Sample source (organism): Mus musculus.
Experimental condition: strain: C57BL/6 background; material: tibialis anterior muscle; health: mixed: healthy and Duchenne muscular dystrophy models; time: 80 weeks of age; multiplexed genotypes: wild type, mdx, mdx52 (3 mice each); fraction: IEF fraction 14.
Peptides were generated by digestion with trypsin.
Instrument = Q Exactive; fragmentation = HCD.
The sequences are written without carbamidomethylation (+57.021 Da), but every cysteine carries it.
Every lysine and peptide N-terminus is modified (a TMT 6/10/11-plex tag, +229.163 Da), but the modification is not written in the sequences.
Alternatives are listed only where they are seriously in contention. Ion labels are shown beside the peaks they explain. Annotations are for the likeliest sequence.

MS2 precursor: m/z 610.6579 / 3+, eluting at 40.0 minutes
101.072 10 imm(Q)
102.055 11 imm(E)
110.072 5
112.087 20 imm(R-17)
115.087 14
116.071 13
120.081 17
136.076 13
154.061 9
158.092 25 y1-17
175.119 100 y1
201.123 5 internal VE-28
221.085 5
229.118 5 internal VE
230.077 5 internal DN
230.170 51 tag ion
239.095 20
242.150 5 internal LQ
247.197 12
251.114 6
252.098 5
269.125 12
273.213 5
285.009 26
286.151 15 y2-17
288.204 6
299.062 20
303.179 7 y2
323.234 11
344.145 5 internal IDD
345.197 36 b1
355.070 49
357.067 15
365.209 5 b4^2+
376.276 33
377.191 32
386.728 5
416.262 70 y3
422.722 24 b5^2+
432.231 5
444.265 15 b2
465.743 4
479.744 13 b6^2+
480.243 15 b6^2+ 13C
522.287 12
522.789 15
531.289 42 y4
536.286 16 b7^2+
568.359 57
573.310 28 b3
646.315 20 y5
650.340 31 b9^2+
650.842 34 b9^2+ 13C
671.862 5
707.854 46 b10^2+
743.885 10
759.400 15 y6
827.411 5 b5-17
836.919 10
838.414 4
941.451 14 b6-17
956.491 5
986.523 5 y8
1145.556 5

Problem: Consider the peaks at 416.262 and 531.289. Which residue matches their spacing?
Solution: The gap is 115.027, which matches aspartate (D), residue mass 115.027.

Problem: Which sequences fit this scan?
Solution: DVERDNLIDDLQR (confidence 99%)

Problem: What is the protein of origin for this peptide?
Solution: Desmin (Des, P31001), residues 176 to 188.

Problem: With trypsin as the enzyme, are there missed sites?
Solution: 1 in total, after R4.